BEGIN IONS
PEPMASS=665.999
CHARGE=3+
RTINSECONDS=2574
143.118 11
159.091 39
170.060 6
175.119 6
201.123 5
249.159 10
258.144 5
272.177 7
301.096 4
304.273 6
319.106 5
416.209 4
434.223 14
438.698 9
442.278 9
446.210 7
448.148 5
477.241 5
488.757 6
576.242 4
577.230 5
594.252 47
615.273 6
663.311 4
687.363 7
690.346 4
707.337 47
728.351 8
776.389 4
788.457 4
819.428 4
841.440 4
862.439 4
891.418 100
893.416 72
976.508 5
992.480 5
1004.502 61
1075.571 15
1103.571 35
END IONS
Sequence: YIDRDLDLVWLC[+57.0215]GTEK
Est. probability: 99%
Elemental formula: C89H138N22O28S | Explained intensity: 83% | Source protein: Protein disulfide-isomerase (TGGT1_211680, A0A125YQI9) | Observed mass: 1994.975 Da | Order taken from the database: Y1-D5, G13-K16
Annotated peaks: b7 (891.418); y7 (893.416); b8 (1004.502); y5 (594.252); y6 (707.337); Imm-W (159.091); b9 (1103.571); a9 (1075.571); y4 (434.223); a2 (249.159); y7-NH3 2+ (438.698); b7 2+ (446.210); y5-NH3 (577.230); int C[+57.0215]GT (319.106); y8 (992.480); int C[+57.0215]GTE (448.148); y2-H2O (258.144); a8 (976.508); int C[+57.0215]GT-H2O (301.096); y5-H2O (576.242); b6 (776.389); y4-H2O (416.209); b5 (663.311)

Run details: The sample material stems from Toxoplasma gondii GT1. Sample details: material: tachyzoites. Protease: trypsin. Instrument for these spectra: Q Exactive.